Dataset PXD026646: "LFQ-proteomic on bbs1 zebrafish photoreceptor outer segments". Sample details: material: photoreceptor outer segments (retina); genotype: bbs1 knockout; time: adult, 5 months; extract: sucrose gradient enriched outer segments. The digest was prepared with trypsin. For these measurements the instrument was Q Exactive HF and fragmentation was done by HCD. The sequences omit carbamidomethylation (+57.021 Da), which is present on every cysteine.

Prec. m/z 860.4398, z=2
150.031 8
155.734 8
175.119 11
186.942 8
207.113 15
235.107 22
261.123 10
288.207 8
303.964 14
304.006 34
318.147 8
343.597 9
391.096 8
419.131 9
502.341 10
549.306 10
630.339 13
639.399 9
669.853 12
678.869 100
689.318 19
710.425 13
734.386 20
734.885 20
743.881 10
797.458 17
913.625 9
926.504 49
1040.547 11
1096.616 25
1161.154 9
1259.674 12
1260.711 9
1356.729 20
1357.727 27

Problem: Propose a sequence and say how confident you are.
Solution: YAEPYGIESAHTLIR, confident

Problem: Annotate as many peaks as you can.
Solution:
678.87 → y12^2
926.50 → y8
1357.73 → y12+i
1096.62 → y10
235.11 → b2
734.89 → y13-NH3^2
1356.73 → y12
734.39 → y13-H2O^2
797.46 → y7
207.11 → a2
630.34 → y11^2
710.43 → y6
1259.67 → y11
669.85 → y12-H2O^2
175.12 → y1
261.12 → internal PY
502.34 → y4
639.40 → y5
318.15 → internal PYG
288.21 → y2

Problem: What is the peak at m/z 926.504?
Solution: m/z 926.504 corresponds to y8, i.e. the last 8 residues (ESAHTLIR), charge 1+.